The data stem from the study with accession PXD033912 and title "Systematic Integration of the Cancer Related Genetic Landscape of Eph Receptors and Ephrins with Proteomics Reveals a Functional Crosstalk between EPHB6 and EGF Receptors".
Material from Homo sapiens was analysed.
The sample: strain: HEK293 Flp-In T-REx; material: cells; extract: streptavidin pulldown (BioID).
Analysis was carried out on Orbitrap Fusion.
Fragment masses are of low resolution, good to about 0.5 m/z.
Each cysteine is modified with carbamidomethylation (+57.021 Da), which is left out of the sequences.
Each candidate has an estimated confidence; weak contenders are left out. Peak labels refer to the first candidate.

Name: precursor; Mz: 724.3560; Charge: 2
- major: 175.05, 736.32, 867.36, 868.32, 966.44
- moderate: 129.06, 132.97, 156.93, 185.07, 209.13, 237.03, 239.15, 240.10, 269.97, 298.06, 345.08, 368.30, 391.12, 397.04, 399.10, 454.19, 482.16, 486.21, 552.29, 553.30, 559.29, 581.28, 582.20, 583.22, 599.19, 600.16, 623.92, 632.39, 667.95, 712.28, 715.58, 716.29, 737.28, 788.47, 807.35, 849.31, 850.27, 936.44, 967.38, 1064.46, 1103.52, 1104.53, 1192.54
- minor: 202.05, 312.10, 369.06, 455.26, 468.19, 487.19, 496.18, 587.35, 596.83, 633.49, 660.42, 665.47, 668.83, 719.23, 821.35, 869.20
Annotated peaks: {"y1": 175.05, "b2": 185.07, "y2": 312.10, "b3": 345.08, "y3": 399.10, "a4": 454.19, "y4-H2O": 468.19, "b4": 482.16, "y4": 486.21, "y4 13C": 487.19, "y9^2+": 552.29, "b5": 581.28, "y5": 599.19, "y5 13C": 600.16, "y10^2+": 632.39, "y11^2+": 667.95, "b6": 712.28, "p-H2O^2+": 715.58, "y6": 736.32, "y6 13C": 737.28, "a7": 821.35, "b7": 849.31, "y7": 867.36, "y7 13C": 868.32, "y8": 966.44, "y8 13C": 967.38, "y9": 1103.52, "y9 13C": 1104.53}
Rank 1: LACHVMHLSSHR (99%)
Monoisotopic mass: 1446.6973 Da | Precursor mass error: +0.1 ppm | Explained intensity: 60% | From protein: tRNA (34-2'-O)-methyltransferase regulator WDR6 (WDR6, Q9NNW5) | Observed mass: 1446.697 Da